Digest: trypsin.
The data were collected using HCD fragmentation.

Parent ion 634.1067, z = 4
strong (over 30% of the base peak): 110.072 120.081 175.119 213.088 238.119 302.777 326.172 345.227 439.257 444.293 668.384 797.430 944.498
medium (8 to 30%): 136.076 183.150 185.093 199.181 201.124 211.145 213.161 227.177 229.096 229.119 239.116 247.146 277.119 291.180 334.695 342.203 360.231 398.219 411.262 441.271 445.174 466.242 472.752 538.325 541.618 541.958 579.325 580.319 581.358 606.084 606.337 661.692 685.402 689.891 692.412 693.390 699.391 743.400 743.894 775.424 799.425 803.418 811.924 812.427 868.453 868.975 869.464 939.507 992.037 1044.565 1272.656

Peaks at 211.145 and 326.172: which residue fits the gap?
The two peaks differ by 115.027; this matches aspartate (D), residue mass 115.027.

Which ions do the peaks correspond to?
175.119,y1
345.227,y3
444.293,y4
581.358,y5
291.180,y5 2+
668.384,y6
334.695,y6 2+
797.430,y7
944.498,y8
472.752,y8 2+
743.400,y13 2+
811.924,y14 2+
541.618,y14 3+
211.145,b2
326.172,b3
439.257,b4
803.418,y14-NH3 2+
183.150,a2
411.262,a4
185.093,int PD-CO
199.181,int LI-CO
201.124,int DL-CO
213.088,int PD
213.161,int IV
227.177,int LI
229.096,int NN
229.119,int DL
239.116,int HT
247.146,int VF
277.119,int FE
342.203,int DLI
360.231,int IVF
398.219,int FLH
441.271,int DLIV
466.242,int HTLN
538.325,int PDLIV
110.072,immonium H
120.081,immonium F
541.958,y14 3+ isotope

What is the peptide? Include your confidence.
#1 LPDLIVFLHTLNNVFESHVAVR [99%]

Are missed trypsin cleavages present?
No, none.

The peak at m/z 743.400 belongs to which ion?
The signal at m/z 743.400 is annotated y13 2+: the last 13 residues (TLNNVFESHVAVR), charge 2+.

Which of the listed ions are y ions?
y1, y3, y4, y5, y6, y7, y8, y13 and y14.

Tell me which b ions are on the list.
b2, b3 and b4.